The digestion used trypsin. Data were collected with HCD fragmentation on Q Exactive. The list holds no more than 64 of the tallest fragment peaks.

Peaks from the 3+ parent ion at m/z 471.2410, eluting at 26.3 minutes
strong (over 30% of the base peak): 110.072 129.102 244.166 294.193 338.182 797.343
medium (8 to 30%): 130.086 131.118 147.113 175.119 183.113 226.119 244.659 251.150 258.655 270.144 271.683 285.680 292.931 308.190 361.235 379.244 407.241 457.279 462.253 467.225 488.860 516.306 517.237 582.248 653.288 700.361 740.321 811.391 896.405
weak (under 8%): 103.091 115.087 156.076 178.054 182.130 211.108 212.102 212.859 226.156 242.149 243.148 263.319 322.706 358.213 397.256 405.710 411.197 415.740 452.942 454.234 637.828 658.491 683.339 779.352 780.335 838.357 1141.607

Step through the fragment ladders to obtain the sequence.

Precursor (3+) at m/z 471.2410: neutral mass 1410.701 Da.

Beginning at water plus a proton (19.018), read the y ions from the C-terminus:
y1 175.119: +156.101 = R
y2 338.182: +163.063 = Y
y3 467.225: +129.043 = E
y4 582.248: +115.023 = D
y5 653.288: +71.040 = A
y6 740.321: +87.033 = S
y7 797.343: +57.022 = G
y8 896.405: +99.062 = V
From the end of the y ladder to the whole peptide (MH+): 515.30 = unidentified residues

b-ion ladder, read starting at the N-terminus, from a single proton (1.007):
b 379.244: +378.237 = unidentified residues
b 516.306: +137.062 = H

These singly charged ions give only part of the sequence: [378.237]HVGSADEYR.

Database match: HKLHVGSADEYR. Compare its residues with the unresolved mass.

HKL weighs 378.238, for the gap of 378.237.
Calculated mass 1410.700 Da; observed 1410.701 Da.

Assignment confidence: 0.98
Peak identities:
mz,ion
110.07,imm. H
175.12,y1
251.15,LH internal
258.66,b4++
308.19,b5++
338.18,y2
361.24,b3-H2O
379.24,b3
407.24,LHVG internal
467.23,y3
516.31,b4
517.24,y9++
582.25,y4
637.83,y11++
653.29,y5
740.32,y6
797.34,y7
896.41,y8